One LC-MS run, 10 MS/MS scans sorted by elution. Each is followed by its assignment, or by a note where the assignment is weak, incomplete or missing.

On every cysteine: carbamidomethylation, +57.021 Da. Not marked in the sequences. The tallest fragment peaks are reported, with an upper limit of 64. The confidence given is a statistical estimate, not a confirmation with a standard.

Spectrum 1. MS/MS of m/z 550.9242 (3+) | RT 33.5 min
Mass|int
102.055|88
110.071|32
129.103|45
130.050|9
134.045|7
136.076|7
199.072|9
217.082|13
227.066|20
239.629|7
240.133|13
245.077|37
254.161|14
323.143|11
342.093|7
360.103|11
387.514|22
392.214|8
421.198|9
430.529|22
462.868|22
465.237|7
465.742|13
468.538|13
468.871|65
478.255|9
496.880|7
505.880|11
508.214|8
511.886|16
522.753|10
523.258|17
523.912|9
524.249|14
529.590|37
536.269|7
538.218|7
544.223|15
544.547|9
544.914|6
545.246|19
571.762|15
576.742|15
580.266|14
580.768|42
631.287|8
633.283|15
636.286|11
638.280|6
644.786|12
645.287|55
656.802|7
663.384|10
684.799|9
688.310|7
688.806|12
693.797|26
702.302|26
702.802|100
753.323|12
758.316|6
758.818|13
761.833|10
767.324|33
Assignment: KEQLGTEGYHEM(ox)GR
Estimated confidence: 90%
Share of listed intensity explained: 25%
Backbone bonds with an ion: 5 of 13
Labelled peaks:
* 508.214 = y4
* 323.143 = y5^2+ +H
* 576.742 = y10^2+
* 633.283 = y11^2+ +L
* 761.833 = y13^2+ +EQ
* 688.310 = y12-H2O^2+
* 688.806 = y12-NH3^2+
* 753.323 = y13-NH3^2+
* 240.133 = b2-H2O
* 529.590 = precursor-CH4SO^3+
* 544.914 = precursor-H2O^3+
* 545.246 = precursor-NH3^3+
* 102.055 = Imm-E
* 110.071 = Imm-H
* 136.076 = Imm-Y

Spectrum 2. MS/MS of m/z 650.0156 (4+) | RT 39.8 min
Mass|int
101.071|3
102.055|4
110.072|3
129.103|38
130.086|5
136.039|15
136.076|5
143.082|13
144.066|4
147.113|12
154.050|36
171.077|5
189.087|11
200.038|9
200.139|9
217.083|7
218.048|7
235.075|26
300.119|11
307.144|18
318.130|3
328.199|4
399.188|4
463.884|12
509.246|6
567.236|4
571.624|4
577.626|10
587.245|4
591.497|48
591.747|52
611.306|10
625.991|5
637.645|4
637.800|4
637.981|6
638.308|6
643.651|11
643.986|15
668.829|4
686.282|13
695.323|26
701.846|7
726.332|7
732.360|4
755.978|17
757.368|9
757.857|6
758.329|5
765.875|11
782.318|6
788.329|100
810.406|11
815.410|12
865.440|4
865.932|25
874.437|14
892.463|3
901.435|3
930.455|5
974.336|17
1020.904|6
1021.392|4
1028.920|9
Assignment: SM(ox)PPQCSCEDIRLNSCHSDCK
Estimated confidence: 90%
Share of listed intensity explained: 49%
Backbone bonds with an ion: 6 of 20
Labelled peaks:
* 147.113 = y1 +K
* 307.144 = y2 +C
* 695.323 = y11^2+
* 463.884 = y11^3+
* 1020.904 = y16^2+
* 755.978 = y18^3+ +PQ
* 567.236 = y18^4+
* 788.329 = y19^3+ +P
* 591.497 = y19^4+
* 235.075 = b2 +SM(ox)
* 129.103 = y1-H2O
* 130.086 = y1-NH3
* 171.077 = b2-CH4SO
* 101.071 = Imm-Q
* 102.055 = Imm-E
* 110.072 = Imm-H
* 591.747 = y19^4+ isotope
Likely interfering peptide: DTTVQKAGEYKDYTAEK [z=3] - b2 217.083, b3 318.130, y5 611.306, y6 726.332, b9 930.455

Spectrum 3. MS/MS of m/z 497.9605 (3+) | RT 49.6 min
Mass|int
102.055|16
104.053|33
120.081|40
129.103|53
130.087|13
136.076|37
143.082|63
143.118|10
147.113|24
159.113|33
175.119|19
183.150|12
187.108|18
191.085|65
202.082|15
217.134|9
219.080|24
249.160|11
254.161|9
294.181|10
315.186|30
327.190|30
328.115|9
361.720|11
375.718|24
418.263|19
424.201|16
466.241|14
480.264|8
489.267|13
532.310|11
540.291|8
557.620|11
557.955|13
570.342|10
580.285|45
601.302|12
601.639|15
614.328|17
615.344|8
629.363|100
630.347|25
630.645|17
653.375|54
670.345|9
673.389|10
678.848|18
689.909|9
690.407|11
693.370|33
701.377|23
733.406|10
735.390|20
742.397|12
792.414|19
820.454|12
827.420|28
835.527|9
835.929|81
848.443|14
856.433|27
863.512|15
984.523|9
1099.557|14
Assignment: ITRQPGPIPGLNTK
Estimated confidence: 90%
Share of listed intensity explained: 26%
Backbone bonds with an ion: 5 of 13
Labelled peaks:
* 147.113 = y1 +K
* 532.310 = y5
* 629.363 = y6 +P
* 315.186 = y6^2+
* 653.375 = b6
* 327.190 = b6^2+
* 375.718 = b7^2+ +P
* 863.512 = b8 +I
* 673.389 = b13^2+
* 129.103 = y1-H2O
* 130.087 = y1-NH3
* 733.406 = b7-NH3

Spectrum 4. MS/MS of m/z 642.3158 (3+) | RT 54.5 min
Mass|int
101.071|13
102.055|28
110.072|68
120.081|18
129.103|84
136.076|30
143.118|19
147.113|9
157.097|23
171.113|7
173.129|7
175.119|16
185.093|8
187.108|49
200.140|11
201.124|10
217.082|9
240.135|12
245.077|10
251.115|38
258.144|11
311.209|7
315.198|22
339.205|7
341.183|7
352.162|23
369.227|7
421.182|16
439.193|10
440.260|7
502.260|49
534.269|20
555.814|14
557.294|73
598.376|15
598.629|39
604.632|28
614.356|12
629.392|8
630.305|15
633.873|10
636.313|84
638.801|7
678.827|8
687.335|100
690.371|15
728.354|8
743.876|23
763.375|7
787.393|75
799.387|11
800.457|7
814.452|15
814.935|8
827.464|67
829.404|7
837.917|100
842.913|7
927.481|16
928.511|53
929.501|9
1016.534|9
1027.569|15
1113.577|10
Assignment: (ac)-AHTSLPSADAGMDAVQRR
Estimated confidence: 90%
Share of listed intensity explained: 51%
Backbone bonds with an ion: 8 of 17
Labelled peaks:
* 175.119 = y1 +R
* 629.392 = y5
* 315.198 = y5^2+
* 502.260 = y9^2+
* 687.335 = y13^2+
* 743.876 = y14^2+ +L
* 787.393 = y15^2+ +S
* 837.917 = y16^2+ +T
* 604.632 = y17^3+ +H
* 251.115 = b2 +(ac)-AH
* 352.162 = b3 +T
* 439.193 = b4 +S
* 678.827 = y13-NH3^2+
* 829.404 = y16-NH3^2+
* 421.182 = b4-H2O
* 534.269 = b5-H2O
* 636.313 = precursor-H2O^3+
* 143.118 = internal AV-CO
* 157.097 = internal PS-CO
* 171.113 = internal AV
* 173.129 = internal SL-CO
* 185.093 = internal PS
* 201.124 = internal SL
* 101.071 = Imm-Q
* 110.072 = Imm-H

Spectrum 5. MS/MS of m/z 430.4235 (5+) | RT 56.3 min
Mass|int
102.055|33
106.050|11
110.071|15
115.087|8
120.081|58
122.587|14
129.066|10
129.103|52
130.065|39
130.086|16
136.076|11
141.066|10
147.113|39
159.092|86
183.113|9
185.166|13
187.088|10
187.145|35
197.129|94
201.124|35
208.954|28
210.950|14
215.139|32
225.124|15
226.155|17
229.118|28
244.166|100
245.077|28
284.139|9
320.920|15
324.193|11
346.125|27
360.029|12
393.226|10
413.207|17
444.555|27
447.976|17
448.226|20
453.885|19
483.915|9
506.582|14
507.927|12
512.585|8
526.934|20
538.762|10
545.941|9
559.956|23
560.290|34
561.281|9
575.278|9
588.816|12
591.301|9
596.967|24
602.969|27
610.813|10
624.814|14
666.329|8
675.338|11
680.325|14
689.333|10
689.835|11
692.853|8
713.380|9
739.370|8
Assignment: ELVEVGHGDKKNEPWWPK
Estimated confidence: 90%
Share of listed intensity explained: 41%
Backbone bonds with an ion: 8 of 17
Labelled peaks:
* 147.113 = y1 +K
* 244.166 = y2 +P
* 122.587 = y2^2+
* 713.380 = y5 +PWW
* 692.853 = y11^2+
* 507.927 = y12^3+ +H
* 526.934 = y13^3+ +G
* 559.956 = y14^3+ +V
* 602.969 = y15^3+ +E
* 129.103 = y1-H2O
* 130.086 = y1-NH3
* 226.155 = y2-H2O
* 225.124 = b2-H2O
* 324.193 = b3-H2O
* 102.055 = a1
* 215.139 = a2
* 110.071 = Imm-H
* 159.092 = Imm-W
* 560.290 = y14^3+ isotope

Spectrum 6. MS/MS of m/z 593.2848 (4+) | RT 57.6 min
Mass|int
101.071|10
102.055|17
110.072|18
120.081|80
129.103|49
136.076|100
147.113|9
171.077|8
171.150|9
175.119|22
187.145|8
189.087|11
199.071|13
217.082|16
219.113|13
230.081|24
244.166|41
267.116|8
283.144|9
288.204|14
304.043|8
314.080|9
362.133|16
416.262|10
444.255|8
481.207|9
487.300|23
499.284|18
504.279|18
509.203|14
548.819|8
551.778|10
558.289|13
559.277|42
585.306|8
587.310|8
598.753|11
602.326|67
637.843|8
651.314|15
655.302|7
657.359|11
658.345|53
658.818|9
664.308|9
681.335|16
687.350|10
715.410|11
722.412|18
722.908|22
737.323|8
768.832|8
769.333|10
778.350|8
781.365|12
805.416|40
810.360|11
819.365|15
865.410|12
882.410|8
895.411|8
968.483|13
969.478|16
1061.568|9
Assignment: YMPNHAM(ox)TPHISGTTIDAQLR
Estimated confidence: 65%
Close rivals: YM(ox)PNHAMTPHISGTTIDAQLR - 25%
Too few site-determining ions to place the modification firmly.
Labelled peaks (first sequence):
* 175.119 = y1 +R
* 288.204 = y2 +L
* 416.262 = y3 +Q
* 487.300 = y4 +A
* 602.326 = y5 +D
* 715.410 = y6 +I
* 1061.568 = y10
* 598.753 = b10^2+
* 655.302 = b11^2+ +I
* 585.306 = y5-NH3
* 769.333 = b14-NH3^2+
* 819.365 = b15-H2O^2+
* 267.116 = a2
* 101.071 = Imm-Q
* 110.072 = Imm-H
* 136.076 = Imm-Y

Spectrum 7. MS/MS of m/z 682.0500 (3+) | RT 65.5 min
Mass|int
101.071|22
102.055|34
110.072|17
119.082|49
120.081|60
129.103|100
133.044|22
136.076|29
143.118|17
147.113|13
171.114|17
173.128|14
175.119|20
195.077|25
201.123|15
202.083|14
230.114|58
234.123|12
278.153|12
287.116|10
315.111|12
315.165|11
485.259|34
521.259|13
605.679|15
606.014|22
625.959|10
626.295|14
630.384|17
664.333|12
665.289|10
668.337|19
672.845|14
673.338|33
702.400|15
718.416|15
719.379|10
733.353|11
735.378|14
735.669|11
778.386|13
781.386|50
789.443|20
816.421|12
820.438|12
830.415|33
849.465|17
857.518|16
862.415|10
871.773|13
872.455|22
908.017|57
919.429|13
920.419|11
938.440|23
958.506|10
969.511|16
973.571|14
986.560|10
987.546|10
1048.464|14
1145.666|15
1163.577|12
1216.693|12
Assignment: TQPSTISLATAAIADKAVSAK
Estimated confidence: 90%
Share of listed intensity explained: 29%
Backbone bonds with an ion: 7 of 20
Labelled peaks:
* 147.113 = y1 +K
* 718.416 = y7
* 789.443 = y8 +A
* 973.571 = y10 +AI
* 1145.666 = y12 +TA
* 1216.693 = y13 +A
* 908.017 = y19^2+
* 605.679 = y19^3+
* 230.114 = b2 +TQ
* 129.103 = y1-H2O
* 201.123 = y2-NH3
* 101.071 = Imm-Q
* 606.014 = y19^3+ isotope

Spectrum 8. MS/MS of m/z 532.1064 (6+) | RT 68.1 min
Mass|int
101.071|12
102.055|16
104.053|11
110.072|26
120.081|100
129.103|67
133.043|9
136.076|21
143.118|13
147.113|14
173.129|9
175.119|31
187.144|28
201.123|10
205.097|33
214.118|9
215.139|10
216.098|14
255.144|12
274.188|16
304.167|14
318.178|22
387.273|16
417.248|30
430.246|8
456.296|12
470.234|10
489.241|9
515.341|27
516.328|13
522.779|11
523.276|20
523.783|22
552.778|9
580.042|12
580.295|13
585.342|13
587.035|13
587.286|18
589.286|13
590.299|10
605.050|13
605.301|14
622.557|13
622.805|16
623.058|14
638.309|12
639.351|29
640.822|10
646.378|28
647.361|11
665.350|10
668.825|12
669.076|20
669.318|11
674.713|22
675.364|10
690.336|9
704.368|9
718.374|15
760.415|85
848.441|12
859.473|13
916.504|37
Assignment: ARETHELGAHFESLADKVTDHAAANVVGNK
Estimated confidence: 60%
Labelled peaks:
* 147.113 = y1 +K
* 318.178 = y3 +GN
* 417.248 = y4 +V
* 489.241 = b13^3+
* 129.103 = y1-H2O
* 590.299 = y12-NH3^2+
* 102.055 = Imm-E
* 110.072 = Imm-H
* 120.081 = Imm-F

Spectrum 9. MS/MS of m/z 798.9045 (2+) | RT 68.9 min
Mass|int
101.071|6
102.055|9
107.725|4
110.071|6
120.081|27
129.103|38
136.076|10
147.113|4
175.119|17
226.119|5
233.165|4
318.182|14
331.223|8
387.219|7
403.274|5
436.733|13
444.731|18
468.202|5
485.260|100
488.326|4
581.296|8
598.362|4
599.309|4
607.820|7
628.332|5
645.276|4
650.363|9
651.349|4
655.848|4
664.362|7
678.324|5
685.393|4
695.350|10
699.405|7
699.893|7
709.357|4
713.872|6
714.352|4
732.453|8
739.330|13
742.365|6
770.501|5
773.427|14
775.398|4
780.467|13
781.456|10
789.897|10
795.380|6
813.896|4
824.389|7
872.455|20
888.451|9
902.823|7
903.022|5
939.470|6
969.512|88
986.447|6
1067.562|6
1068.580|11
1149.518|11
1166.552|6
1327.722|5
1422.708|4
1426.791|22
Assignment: LGFIYDDELAERR
Estimated confidence: 99%
Share of listed intensity explained: 26%
Backbone bonds with an ion: 7 of 12
Labelled peaks:
* 175.119 = y1 +R
* 331.223 = y2 +R
* 773.427 = y6
* 387.219 = y6^2+
* 888.451 = y7 +D
* 444.731 = y7^2+
* 1166.552 = y9 +YD
* 742.365 = y12^2+ +GFI
* 318.182 = b3 +LGF
* 709.357 = b6 +IYD
* 824.389 = b7 +D
* 1422.708 = b12
* 986.447 = y8-NH3
* 1149.518 = y9-NH3
* 789.897 = precursor-H2O^2+
* 102.055 = Imm-E
* 120.081 = Imm-F
* 136.076 = Imm-Y

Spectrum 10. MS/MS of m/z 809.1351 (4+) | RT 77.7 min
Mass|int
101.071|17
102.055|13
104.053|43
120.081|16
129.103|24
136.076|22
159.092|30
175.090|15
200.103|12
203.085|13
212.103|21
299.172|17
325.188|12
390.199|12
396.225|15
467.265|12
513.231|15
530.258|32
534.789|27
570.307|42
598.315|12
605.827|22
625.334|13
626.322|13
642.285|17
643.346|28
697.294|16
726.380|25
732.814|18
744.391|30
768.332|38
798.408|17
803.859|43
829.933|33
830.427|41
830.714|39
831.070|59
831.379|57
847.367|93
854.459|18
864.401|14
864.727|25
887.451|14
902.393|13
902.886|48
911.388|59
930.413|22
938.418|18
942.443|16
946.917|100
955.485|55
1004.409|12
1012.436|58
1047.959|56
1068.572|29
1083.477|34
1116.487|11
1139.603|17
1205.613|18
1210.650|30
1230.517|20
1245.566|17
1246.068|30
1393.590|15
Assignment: ATGSNVITPGGLAAMAQSAAAYNADCKHDQDK
Estimated confidence: 99%
Share of listed intensity explained: 73%
Backbone bonds with an ion: 19 of 31
Labelled peaks:
* 390.199 = y3 +QDK
* 642.285 = y5 +HD
* 930.413 = y7 +CK
* 1116.487 = y9 +AD
* 1230.517 = y10 +N
* 1393.590 = y11 +Y
* 697.294 = y11^2+
* 732.814 = y12^2+ +A
* 768.332 = y13^2+ +A
* 803.859 = y14^2+ +A
* 847.367 = y15^2+ +S
* 911.388 = y16^2+ +Q
* 946.917 = y17^2+ +A
* 1012.436 = y18^2+ +M
* 1047.959 = y19^2+ +A
* 1083.477 = y20^2+ +A
* 1245.566 = y24^2+
* 830.714 = y24^3+
* 864.401 = y25^3+ +T
* 530.258 = b6
* 643.346 = b7 +I
* 744.391 = b8 +T
* 955.485 = b11 +PGG
* 1068.572 = b12 +L
* 1139.603 = b13 +A
* 1210.650 = b14 +A
* 129.103 = y1-H2O
* 902.393 = y16-H2O^2+
* 902.886 = y16-NH3^2+
* 938.418 = y17-NH3^2+
* 212.103 = b3-H2O
* 513.231 = b6-NH3
* 625.334 = b7-H2O
* 626.322 = b7-NH3
* 726.380 = b8-H2O
* 175.090 = internal AM-CO
* 200.103 = internal AQ
* 203.085 = internal AM
* 299.172 = internal GGLA
* 325.188 = internal PGGL
* 396.225 = internal PGGLA
* 467.265 = internal PGGLAA
* 101.071 = Imm-Q
* 104.053 = Imm-M
* 136.076 = Imm-Y
* 1246.068 = y24^2+ isotope

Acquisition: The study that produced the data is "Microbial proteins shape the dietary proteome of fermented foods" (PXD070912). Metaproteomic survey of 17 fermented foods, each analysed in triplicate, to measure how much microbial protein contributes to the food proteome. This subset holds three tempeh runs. Bead-beating lysis in 5% SDS, S-Trap digestion with trypsin, 1 µg peptides on 75 cm PepMap C18 nanoLC, 140 min gradient, Orbitrap Exploris 480 DDA top-15. The digest was prepared with trypsin. Fragmentation by HCD; spectra measured on Orbitrap Exploris 480.